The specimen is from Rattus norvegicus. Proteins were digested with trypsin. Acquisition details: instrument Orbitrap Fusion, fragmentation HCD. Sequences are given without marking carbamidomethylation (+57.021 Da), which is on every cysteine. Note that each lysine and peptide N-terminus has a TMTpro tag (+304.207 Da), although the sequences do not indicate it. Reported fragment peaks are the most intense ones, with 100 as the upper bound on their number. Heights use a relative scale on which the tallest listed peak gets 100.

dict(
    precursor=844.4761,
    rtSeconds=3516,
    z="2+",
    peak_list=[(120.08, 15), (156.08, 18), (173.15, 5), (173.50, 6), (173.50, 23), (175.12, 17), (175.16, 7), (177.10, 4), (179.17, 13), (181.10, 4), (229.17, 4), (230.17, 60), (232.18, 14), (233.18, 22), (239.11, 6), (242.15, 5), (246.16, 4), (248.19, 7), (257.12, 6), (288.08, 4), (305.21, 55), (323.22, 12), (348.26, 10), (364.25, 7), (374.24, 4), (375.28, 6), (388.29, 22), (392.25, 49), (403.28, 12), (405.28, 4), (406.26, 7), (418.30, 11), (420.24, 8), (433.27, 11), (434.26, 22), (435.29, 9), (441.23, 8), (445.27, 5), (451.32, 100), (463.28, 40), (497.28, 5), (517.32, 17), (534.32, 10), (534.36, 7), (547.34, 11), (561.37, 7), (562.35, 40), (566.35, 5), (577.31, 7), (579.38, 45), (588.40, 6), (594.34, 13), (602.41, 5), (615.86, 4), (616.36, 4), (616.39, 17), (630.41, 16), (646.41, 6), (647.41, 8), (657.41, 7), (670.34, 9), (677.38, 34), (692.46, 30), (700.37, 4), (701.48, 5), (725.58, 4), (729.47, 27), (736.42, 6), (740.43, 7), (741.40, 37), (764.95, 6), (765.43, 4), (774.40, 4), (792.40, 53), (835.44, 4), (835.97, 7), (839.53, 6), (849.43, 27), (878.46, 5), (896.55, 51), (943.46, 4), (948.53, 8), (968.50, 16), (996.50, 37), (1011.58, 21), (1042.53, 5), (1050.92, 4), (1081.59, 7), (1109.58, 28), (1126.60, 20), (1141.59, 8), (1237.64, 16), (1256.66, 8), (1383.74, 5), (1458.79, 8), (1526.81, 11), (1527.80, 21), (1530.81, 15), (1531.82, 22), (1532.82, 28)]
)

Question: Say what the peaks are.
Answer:
y1+: 451.32
y2+: 579.38
y3+: 692.46
y4+: 839.53
y5+: 896.55
y6+: 1011.58
y7+: 1126.60
b1+: 392.25
b2+: 463.28
b3+: 562.35
b4+: 677.38
b5+: 792.40
b6+: 849.43
b7+: 996.50
b8+: 1109.58
b9+: 1237.64
y2-H2O+: 561.37
y6-H2O++: 497.28
b2-H2O+: 445.27
b5-H2O+: 774.40
a1+: 364.25
a2+: 435.29
a3+: 534.36
a7+: 968.50
a8+: 1081.59
prec-NH3++: 835.97
internal LQ: 242.15
internal DDG: 288.08
Imm-F: 120.08
intact tag: 305.21

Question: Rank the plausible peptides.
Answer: SAVDDGFLQK
Posterior probability: 0.99

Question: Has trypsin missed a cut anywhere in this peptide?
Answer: No missed sites.

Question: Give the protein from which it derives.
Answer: Dopamine beta-hydroxylase (Dbh, Q05754), residues 508 to 517.

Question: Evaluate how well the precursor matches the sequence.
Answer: m/z (calc) = 844.4792; error = -3.6 ppm.

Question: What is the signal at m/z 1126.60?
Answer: The peak at m/z 1126.60 belongs to y7+, i.e. the last 7 residues (DDGFLQK), charge 1+.